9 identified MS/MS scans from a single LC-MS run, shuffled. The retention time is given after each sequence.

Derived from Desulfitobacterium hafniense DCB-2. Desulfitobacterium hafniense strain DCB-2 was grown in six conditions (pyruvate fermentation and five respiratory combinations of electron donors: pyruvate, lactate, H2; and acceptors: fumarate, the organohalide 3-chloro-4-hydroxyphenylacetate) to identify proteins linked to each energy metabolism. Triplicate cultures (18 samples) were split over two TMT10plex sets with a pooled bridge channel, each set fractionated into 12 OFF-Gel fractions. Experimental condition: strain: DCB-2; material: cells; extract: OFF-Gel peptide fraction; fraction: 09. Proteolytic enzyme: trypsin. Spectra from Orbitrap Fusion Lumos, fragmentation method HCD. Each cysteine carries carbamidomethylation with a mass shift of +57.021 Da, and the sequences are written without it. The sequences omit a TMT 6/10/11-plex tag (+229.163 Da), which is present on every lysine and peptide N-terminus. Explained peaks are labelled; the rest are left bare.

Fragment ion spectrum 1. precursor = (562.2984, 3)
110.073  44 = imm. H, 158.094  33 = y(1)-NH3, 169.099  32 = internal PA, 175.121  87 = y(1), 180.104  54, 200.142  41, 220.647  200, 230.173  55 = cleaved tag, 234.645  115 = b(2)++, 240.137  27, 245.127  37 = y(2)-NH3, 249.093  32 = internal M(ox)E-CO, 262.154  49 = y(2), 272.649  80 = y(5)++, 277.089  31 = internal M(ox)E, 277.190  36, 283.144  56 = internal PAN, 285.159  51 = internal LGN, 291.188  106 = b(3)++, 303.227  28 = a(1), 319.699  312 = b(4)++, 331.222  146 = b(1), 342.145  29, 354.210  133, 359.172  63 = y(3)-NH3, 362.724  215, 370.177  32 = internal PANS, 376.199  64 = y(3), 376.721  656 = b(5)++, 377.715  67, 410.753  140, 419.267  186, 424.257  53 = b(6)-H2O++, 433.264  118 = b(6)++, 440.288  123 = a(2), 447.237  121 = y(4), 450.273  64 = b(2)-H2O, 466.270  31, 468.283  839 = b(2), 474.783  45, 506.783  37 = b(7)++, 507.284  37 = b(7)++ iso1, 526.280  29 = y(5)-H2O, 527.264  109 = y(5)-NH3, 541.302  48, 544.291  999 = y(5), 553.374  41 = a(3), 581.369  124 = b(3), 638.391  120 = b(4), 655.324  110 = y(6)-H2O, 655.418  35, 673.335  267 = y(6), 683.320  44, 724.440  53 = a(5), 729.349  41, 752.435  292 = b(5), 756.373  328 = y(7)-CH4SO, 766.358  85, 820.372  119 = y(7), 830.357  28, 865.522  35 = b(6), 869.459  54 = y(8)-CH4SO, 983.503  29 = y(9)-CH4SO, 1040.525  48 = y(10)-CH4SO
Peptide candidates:
* THLGNIM(ox)EPANSR (confident, 99%)
Recorded at 56.8 min

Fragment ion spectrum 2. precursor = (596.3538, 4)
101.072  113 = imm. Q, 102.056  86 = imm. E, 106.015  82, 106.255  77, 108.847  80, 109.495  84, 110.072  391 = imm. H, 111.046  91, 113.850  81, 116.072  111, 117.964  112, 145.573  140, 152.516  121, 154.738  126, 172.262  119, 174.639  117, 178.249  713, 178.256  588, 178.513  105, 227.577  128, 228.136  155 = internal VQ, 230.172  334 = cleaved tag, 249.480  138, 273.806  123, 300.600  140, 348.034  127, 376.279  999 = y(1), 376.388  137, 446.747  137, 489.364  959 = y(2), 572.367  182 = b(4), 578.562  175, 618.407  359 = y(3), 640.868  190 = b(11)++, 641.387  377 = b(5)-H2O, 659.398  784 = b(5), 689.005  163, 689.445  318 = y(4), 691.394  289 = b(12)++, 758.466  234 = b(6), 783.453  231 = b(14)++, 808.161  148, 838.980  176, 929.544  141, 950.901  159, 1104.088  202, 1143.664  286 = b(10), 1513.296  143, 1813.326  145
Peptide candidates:
* AIASSVQSVAHTIAQAELK (confident, 99%)
Recorded at 107.3 min

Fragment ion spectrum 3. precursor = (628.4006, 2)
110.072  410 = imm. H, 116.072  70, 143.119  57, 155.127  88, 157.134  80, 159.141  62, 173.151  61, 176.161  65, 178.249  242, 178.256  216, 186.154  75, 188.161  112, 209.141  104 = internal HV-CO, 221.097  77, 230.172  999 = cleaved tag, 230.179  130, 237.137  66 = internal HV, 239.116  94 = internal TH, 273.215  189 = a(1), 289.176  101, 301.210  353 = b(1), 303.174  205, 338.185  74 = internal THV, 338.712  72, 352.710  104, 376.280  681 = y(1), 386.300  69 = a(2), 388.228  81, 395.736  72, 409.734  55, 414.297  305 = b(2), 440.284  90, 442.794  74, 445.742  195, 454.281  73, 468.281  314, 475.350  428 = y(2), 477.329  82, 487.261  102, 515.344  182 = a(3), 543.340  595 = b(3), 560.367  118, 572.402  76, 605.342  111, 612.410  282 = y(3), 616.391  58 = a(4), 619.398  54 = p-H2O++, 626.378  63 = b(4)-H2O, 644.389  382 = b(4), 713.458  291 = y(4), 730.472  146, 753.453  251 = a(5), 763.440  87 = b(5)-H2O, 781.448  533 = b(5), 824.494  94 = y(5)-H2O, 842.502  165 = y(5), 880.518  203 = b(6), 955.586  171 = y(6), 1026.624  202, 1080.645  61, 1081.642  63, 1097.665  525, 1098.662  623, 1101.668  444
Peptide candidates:
* ALETHVK (confident, 99%)
Recorded at 59.0 min

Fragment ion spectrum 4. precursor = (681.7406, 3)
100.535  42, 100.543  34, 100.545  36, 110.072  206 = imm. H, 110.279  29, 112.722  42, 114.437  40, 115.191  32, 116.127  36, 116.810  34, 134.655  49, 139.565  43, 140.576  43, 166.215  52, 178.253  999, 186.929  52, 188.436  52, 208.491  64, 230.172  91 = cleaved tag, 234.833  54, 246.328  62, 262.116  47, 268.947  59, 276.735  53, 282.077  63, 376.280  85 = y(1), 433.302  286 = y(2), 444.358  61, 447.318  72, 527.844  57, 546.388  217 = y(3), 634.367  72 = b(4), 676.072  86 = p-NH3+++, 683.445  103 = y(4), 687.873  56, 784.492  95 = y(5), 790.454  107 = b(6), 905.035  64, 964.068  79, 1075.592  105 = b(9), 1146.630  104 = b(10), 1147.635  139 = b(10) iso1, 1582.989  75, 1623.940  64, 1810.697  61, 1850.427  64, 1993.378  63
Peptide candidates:
* TTTTVGLGDALTHLGK (confident, 99%)
Recorded at 94.0 min

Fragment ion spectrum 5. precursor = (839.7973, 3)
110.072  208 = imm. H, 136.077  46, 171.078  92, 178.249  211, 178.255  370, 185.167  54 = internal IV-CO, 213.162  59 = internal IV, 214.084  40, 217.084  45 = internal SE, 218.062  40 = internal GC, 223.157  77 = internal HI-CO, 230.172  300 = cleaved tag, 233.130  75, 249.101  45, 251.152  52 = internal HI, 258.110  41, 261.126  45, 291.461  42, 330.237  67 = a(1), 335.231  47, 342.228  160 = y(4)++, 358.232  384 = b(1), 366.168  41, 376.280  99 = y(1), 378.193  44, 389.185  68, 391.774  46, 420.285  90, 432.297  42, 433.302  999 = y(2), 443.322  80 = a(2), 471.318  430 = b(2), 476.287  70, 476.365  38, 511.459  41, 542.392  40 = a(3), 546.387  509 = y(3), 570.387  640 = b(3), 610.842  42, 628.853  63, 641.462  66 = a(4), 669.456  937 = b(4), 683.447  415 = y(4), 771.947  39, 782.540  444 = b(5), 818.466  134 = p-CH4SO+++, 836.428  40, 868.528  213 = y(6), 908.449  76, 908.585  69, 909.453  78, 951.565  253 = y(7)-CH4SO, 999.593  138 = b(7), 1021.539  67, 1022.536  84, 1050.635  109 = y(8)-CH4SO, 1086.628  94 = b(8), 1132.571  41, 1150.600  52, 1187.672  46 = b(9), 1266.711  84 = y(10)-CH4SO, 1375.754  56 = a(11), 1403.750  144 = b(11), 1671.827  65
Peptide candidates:
* QIVVLGCSTSEVM(ox)GQHIGK (confident, 99%)
Recorded at 83.8 min

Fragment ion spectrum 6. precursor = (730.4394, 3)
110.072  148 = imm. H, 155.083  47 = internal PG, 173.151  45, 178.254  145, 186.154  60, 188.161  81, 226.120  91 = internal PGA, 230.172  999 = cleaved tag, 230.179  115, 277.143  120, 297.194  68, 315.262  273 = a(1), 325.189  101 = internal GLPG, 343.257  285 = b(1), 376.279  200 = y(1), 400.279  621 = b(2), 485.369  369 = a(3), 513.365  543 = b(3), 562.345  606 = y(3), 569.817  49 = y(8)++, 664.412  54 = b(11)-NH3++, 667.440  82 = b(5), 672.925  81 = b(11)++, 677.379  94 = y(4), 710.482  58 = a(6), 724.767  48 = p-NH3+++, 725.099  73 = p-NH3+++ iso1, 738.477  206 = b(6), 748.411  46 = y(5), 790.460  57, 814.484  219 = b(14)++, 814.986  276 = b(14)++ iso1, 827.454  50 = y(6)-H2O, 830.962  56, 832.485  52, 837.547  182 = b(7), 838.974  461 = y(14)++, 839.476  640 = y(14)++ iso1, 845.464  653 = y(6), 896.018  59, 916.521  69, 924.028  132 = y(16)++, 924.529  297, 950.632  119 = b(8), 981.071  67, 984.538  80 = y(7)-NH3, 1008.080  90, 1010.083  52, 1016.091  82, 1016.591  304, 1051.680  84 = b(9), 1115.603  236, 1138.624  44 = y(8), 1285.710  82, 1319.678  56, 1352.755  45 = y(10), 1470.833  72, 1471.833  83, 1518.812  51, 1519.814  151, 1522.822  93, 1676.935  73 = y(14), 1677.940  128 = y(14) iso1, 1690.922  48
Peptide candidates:
* IGLPGAVLTHRPADGEK (confident, 99%)
Recorded at 81.1 min

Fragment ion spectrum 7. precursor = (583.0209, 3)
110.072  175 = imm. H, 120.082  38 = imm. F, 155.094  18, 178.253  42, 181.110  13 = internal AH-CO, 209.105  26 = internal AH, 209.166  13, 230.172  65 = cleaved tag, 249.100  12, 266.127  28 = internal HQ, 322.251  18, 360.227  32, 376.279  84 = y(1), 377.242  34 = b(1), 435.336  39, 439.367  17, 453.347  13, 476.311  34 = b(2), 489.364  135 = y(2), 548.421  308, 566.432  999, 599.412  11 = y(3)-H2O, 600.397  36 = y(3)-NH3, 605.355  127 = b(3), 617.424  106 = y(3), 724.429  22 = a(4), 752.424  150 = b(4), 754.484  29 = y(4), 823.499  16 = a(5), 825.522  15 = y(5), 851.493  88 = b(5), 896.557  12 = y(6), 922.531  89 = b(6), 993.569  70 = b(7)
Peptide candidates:
* FVEFVAAHQLK (confident, 99%)
Recorded at 95.8 min

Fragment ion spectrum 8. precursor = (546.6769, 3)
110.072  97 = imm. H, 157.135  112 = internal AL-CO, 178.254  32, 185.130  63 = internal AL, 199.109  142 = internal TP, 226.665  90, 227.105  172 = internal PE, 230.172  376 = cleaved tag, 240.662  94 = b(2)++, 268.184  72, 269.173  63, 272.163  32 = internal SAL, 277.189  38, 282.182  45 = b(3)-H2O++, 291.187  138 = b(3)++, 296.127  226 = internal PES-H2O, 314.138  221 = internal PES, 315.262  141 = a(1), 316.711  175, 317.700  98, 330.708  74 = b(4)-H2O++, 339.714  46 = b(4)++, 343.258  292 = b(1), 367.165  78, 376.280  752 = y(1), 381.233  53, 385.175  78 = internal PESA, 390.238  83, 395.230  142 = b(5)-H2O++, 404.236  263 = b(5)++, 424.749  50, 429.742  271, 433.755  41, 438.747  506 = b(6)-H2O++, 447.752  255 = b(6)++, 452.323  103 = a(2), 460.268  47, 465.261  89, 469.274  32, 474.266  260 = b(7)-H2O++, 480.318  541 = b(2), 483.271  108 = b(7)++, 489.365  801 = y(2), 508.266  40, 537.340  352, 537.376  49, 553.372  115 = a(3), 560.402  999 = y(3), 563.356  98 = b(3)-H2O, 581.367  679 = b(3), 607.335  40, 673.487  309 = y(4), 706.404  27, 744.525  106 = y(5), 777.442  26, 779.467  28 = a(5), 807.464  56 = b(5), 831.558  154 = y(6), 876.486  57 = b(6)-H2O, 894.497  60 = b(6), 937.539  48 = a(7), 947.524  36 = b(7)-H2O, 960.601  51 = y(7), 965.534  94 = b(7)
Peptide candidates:
* LHTPESALALK (confident, 99%)
Recorded at 80.9 min

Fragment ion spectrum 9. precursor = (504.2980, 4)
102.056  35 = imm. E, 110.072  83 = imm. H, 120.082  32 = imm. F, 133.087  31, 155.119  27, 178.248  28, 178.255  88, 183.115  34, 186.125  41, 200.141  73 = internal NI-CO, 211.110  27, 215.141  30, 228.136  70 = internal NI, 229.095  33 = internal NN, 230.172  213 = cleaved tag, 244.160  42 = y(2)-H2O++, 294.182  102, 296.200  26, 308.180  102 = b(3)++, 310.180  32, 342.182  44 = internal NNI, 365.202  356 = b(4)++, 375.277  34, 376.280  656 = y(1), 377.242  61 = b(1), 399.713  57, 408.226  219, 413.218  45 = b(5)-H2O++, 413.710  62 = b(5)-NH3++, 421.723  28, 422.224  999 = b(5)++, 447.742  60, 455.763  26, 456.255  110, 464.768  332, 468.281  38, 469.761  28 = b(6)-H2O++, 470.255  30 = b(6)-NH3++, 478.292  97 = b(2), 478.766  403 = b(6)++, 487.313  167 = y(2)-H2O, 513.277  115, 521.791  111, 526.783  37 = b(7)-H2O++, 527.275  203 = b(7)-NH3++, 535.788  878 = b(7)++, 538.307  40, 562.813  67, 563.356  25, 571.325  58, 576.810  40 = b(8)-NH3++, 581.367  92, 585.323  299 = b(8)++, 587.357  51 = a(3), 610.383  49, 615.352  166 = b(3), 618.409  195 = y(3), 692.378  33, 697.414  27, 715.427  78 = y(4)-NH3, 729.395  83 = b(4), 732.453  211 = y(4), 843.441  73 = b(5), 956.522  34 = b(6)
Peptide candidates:
* FTHNNINVLNLEK (confident, 99%)
Recorded at 89.9 min